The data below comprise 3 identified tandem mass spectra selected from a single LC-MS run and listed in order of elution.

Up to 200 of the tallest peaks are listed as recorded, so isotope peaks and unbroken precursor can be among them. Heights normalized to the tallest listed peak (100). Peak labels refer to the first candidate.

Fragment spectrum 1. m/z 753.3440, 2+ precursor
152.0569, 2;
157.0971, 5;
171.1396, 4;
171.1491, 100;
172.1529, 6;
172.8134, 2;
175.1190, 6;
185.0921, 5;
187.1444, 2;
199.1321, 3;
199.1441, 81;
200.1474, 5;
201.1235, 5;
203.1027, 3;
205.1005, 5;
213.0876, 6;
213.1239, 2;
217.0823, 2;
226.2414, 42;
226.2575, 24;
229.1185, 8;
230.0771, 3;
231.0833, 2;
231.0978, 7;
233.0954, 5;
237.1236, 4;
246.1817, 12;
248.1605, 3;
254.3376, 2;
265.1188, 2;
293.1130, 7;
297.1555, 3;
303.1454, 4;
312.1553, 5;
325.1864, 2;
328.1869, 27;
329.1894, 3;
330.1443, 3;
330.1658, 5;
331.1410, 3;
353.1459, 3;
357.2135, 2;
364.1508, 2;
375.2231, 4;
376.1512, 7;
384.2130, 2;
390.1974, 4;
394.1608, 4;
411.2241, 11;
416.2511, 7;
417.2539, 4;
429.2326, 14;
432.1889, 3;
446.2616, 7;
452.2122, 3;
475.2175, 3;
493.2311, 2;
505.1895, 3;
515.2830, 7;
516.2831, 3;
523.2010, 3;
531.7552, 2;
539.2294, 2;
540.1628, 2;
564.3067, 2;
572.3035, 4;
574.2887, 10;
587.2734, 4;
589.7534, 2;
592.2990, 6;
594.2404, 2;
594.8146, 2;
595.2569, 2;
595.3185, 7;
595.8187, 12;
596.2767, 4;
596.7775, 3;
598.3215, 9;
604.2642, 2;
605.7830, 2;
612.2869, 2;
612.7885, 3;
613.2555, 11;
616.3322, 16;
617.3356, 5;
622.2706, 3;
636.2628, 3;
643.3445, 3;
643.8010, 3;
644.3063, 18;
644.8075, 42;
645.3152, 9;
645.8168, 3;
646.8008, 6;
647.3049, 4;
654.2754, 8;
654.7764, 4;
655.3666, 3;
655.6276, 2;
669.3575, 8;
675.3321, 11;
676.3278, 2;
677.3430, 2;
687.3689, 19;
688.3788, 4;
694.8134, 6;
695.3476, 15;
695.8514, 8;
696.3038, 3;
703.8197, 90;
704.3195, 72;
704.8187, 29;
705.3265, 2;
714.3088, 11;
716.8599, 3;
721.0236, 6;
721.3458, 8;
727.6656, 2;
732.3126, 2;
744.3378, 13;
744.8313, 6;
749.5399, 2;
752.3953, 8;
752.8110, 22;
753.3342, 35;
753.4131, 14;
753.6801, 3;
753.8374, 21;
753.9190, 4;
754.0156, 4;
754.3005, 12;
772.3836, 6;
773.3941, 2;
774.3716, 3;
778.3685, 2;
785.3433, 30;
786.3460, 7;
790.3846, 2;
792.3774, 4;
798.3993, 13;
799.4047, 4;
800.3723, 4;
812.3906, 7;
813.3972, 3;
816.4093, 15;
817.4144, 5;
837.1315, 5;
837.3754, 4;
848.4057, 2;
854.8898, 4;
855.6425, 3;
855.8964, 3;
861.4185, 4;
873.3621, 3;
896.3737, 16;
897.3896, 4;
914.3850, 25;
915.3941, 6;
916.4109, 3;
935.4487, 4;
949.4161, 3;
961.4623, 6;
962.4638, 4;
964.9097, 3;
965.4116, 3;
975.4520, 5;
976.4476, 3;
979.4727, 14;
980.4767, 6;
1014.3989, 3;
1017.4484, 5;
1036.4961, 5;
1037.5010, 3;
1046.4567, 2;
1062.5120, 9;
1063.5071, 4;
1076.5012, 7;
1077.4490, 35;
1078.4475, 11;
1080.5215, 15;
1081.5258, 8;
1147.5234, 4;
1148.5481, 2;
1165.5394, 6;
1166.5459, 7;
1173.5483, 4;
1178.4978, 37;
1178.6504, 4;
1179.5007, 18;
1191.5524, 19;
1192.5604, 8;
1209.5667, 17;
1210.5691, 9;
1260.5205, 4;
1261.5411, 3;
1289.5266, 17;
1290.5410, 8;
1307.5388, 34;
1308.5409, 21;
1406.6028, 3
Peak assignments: y2 +VK 246.18 | y3 +E 375.22 | y4 +A 446.26 | y5 +S[+79.9663] 613.26 | y6 +T 714.31 | y7 +A 785.34 | y8 +E 914.39 | y9 +Y 1077.45 | y9^2+ 539.23 | y10 +T 1178.50 | y10^2+ 589.75 | y11 +E 1307.54 | y11^2+ 654.28 | y12 +V 1406.60 | b2 +VV 199.14 | b3 +E 328.19 | b4 +T 429.23 | b5 +Y 592.30 | b6 +E 721.35 | b7 +A 792.38 | y3-H2O 357.21 | y5-H3PO4 515.28 | y5-H2O 595.26 | y6-H3PO4 616.33 | y6-H2O 696.30 | y7-H3PO4 687.37 | y8-H3PO4 816.41 | y8-H2O 896.37 | y9-H3PO4 979.47 | y10-H3PO4 1080.52 | y11-H3PO4 1209.57 | y11-H2O 1289.53 | b4-H2O 411.22 | b5-H2O 574.29 | b7-H2O 774.37 | a2 171.15 | a5 564.31 | p-H2O^2+ 744.34 | VE-CO internal 201.12 | ET-CO internal 203.10 | ET-H2O internal 213.09 | VE internal 229.12 | ET internal 231.10 | TY-CO internal 237.12 | TY internal 265.12 | YE internal 293.11 | VET-H2O internal 312.16 | VET internal 330.17 | YEA internal 364.15 | ETY-H2O internal 376.15 | ETY internal 394.16 | VETY internal 493.23 | ETYE internal 523.20 | a2 iso1 172.15 | b2 iso1 200.15 | b3 iso1 329.19 | y5-H3PO4 iso1 516.28 | y6-H3PO4 iso1 617.34 | y11^2+ iso1 654.78 | y7 iso1 786.35 | y8-H3PO4 iso1 817.41 | y8 iso1 915.39 | y9-H3PO4 iso1 980.48 | y9 iso1 1078.45 | y10-H3PO4 iso1 1081.53 | y10 iso1 1179.50 | y11-H3PO4 iso1 1210.57 | y11-H2O iso1 1290.54 | y11 iso1 1308.54
Top hit: VVETYEATS[+79.9663]AEVK (98%)
Observed mass: 1504.673 Da
Residues whose order the peaks leave open: V12-K13

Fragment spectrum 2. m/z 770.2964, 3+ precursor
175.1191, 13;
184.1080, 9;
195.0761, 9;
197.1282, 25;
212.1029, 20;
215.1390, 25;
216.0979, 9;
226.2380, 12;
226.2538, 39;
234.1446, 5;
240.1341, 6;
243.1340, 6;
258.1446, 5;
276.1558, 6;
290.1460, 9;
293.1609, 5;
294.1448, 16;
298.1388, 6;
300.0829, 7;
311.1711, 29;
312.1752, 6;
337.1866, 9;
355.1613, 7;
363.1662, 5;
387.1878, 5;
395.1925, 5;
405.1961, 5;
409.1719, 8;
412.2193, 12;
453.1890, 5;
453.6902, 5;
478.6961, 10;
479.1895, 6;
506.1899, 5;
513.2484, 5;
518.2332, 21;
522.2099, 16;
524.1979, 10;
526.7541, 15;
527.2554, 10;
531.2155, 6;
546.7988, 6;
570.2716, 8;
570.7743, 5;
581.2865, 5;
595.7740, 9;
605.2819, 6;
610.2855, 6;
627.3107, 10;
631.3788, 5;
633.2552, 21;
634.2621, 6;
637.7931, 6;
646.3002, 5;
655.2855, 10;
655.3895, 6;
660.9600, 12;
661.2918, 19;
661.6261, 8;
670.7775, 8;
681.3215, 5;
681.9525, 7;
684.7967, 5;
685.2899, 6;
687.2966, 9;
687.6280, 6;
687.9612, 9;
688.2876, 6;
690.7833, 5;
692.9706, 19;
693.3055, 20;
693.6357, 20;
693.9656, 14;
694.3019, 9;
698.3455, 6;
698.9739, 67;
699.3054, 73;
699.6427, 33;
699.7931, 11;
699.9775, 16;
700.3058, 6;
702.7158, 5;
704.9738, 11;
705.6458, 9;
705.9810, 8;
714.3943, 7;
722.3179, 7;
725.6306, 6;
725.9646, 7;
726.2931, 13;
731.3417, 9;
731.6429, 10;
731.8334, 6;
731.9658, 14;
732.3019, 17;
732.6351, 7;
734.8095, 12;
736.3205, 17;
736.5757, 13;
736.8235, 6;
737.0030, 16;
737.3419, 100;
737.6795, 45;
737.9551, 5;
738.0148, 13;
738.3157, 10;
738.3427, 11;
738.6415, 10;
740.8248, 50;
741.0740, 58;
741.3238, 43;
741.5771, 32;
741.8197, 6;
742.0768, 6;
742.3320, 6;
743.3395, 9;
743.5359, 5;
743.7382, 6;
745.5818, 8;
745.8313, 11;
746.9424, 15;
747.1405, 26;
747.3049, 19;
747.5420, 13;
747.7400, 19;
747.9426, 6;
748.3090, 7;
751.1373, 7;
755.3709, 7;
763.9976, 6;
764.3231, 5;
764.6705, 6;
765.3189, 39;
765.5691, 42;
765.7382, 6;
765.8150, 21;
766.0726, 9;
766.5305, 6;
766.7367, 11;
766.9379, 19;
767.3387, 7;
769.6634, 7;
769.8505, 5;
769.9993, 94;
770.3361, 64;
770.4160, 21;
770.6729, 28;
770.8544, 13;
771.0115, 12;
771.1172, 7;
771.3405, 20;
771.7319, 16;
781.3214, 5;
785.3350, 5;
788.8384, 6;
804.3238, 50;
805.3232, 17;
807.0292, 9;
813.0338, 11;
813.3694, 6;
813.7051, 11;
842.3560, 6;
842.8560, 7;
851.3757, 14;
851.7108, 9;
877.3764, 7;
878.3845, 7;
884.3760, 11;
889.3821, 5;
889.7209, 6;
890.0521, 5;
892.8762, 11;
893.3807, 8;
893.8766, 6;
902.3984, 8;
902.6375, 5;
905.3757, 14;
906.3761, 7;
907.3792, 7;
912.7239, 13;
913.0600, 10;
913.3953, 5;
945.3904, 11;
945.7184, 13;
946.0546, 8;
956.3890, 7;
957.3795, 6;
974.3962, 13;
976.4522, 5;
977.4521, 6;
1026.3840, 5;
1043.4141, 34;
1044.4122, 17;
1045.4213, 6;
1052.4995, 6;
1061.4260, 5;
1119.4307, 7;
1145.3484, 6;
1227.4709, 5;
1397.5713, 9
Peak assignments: y1 +R 175.12 | y2 +D 290.15 | y4 +NN 518.23 | y5 +D 633.26 | y6 +N 747.30 | y7 +G 804.32 | y8 +T 905.38 | y8^2+ 453.19 | b2 +NP 212.10 | b3 +V 311.17 | b4 +T 412.22 | b6 +NT 627.31 | b7 +A 698.35 | b8 +G 755.37 | y9-H3PO4 974.40 | y10-H3PO4 1061.43 | y10-H3PO4^2+ 531.22 | b2-NH3 195.08 | b3-H2O 293.16 | b3-NH3 294.14 | b4-NH3 395.19 | b6-NH3 610.29 | b7-NH3 681.32 | b11-H3PO4 1052.50 | a2 184.11 | b3 iso1 312.18 | y8^2+ iso1 453.69 | y5 iso1 634.26 | y7 iso1 805.32 | y8 iso1 906.38 | y8 iso2 907.38
Top hit: NPVTNTAGLS[+79.9663]DSS[+79.9663]TGNDNNDR (85%); NPVTNTAGLS[+79.9663]DS[+79.9663]STGNDNNDR (5%)
The doubt is over which residue is modified.
Observed mass: 2307.867 Da
Residues whose order the peaks leave open: N1-P2, N5-T6, L9-S13

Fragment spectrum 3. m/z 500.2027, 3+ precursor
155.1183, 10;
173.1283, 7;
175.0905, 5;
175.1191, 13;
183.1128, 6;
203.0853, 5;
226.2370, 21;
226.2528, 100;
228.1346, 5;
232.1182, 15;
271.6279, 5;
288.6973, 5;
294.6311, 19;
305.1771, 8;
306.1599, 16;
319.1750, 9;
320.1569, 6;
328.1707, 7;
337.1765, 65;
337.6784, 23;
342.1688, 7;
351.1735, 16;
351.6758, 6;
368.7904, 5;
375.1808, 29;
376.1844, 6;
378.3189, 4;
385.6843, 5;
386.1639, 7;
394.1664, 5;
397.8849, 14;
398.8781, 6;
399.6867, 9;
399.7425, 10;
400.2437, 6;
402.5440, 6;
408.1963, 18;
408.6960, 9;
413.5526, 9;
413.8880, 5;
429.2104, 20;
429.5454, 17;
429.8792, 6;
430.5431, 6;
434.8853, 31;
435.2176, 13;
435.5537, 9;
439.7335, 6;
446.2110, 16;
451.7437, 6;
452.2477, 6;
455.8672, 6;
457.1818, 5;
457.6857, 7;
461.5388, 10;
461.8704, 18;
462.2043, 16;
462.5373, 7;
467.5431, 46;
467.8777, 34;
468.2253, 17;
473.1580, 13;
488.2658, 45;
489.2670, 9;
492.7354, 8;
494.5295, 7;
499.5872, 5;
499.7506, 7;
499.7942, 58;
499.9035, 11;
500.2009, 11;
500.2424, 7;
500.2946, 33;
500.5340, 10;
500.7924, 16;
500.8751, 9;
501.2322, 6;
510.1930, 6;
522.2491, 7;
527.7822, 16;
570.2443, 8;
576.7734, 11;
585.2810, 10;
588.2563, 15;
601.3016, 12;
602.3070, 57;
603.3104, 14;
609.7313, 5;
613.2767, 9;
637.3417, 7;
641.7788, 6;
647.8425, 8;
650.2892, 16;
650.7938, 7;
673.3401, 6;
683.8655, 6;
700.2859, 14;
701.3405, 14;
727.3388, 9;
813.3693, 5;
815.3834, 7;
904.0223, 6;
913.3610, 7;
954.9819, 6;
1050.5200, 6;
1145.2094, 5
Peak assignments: y1 +R 175.12 | y2 +M 306.16 | y3 +S[+79.9663] 473.16 | y5 +NI 700.29 | y6 +L 813.37 | b7 913.36 | b7^2+ 457.18 | y3-H3PO4 375.18 | y4-H3PO4 488.27 | y5-H3PO4 602.31 | y9-H3PO4^2+ 576.77 | y10-H3PO4^2+ 650.29 | b5-H3PO4 588.26 | b5-H3PO4^2+ 294.63 | b6-H3PO4 701.34 | b6-H3PO4^2+ 351.17 | b7-H3PO4 815.38 | b7-H3PO4^2+ 408.20 | p-H3PO4^3+ 467.54 | p-NH3^3+ 494.53 | p^3+ 500.20 | b6-H3PO4^2+ iso1 351.68 | y3-H3PO4 iso1 376.18 | b7-H3PO4^2+ iso1 408.70 | p-H3PO4^3+ iso1 467.88 | y4-H3PO4 iso1 489.27 | p^3+ iso1 500.53 | y5-H3PO4 iso1 603.31 | y10-H3PO4^2+ iso1 650.79
Top hit: TM[+15.9949]RNS[+79.9663]LNIS[+79.9663]MR (95%)
Observed mass: 1497.586 Da
Residues whose order the peaks leave open: T1-S5

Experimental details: The material is from Arabidopsis thaliana. Conditions of this sample: strain: Col-0; genotype: wild type; material: root; treatment: abscisic acid (ABA); dose: 50 µM; time: 0 min; extract: phosphopeptide enrichment (HAMMOC). Digestion protease: trypsin. Instrument: Q Exactive, HCD.